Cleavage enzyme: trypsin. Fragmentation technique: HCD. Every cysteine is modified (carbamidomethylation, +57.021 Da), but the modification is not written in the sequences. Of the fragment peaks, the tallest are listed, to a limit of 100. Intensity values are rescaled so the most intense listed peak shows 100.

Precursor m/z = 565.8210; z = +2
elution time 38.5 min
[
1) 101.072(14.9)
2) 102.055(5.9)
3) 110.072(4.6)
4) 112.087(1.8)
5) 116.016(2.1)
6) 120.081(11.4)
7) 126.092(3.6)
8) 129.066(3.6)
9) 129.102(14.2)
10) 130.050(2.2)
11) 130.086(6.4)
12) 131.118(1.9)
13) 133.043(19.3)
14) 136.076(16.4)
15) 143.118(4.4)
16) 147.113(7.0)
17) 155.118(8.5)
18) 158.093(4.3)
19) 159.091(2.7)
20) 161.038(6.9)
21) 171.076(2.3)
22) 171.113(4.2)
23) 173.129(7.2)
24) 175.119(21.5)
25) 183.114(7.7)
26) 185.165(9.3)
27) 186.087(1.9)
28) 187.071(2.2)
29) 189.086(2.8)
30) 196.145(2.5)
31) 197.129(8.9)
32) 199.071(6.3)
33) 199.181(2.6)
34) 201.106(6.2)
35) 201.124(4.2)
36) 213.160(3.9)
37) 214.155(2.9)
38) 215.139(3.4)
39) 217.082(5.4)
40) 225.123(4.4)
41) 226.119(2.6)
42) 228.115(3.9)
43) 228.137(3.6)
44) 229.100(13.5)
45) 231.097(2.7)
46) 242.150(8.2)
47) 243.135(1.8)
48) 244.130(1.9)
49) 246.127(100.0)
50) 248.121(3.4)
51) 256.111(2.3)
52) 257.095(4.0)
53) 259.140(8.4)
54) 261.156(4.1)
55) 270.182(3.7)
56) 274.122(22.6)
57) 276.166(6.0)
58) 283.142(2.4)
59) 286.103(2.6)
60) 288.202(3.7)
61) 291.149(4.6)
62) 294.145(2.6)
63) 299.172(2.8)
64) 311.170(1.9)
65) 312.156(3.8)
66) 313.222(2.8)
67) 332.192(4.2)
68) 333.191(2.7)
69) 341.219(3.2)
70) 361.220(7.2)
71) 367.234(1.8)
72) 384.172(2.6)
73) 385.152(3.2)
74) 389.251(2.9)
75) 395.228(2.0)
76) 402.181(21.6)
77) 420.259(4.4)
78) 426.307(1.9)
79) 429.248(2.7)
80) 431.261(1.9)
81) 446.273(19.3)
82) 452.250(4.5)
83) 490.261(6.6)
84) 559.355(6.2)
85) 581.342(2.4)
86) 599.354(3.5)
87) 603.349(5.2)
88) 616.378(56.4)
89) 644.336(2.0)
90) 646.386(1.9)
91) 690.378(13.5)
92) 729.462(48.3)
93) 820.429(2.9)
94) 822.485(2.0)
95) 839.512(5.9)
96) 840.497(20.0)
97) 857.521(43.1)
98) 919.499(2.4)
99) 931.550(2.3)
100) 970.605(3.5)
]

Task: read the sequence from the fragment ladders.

The precursor ion (m/z 565.8210, charge 2+) has a neutral mass of 1129.627 Da.

For the y series, read from the C-terminus and start from water plus a proton (19.018):
y1 175.119: +156.101 = R
y2 276.166: +101.047 = T
y3 389.251: +113.085 = L/I
y4 446.273: +57.022 = G
y5 559.355: +113.082 = L/I
y6 616.378: +57.023 = G
y7 729.462: +113.084 = L/I
y8 857.521: +128.059 = Q
y9 970.605: +113.084 = L/I
From the last y ion to the whole peptide (MH+): 160.03 = C(+57.02)

Beginning at a proton (1.007), read the b ions from the N-terminus:
b2 274.122: +273.115 = a mass that would fit C(+57.02) + L/I, or S + W
b3 402.181: +128.059 = Q

Matched to CLQLGLGITR, 1129.628 Da calc. The mass differences alone cannot distinguish L from I.

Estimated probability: 0.99
Annotation: 101.07 [immonium Q]; 112.09 [immonium R-NH3]; 133.04 [a1]; 143.12 [internal LG-CO]; 158.09 [y1-NH3]; 171.11 [internal LG]; 175.12 [y1]; 197.13 [internal IT-H2O]; 214.16 [internal LQ-CO]; 215.14 [internal IT]; 228.14 [internal GLG]; 242.15 [internal LQ]; 246.13 [a2]; 256.11 [b2-H2O]; 259.14 [y2-NH3]; 274.12 [b2]; 276.17 [y2]; 299.17 [internal QLG]; 341.22 [internal LGLG]; 384.17 [b3-H2O]; 385.15 [b3-NH3]; 389.25 [y3]; 402.18 [b3]; 420.26 [y8-H2O++]; 429.25 [y4-NH3]; 446.27 [y4]; 559.36 [y5]; 599.35 [y6-NH3]; 616.38 [y6]; 729.46 [y7]; 839.51 [y8-H2O]; 840.50 [y8-NH3]; 857.52 [y8]; 970.61 [y9]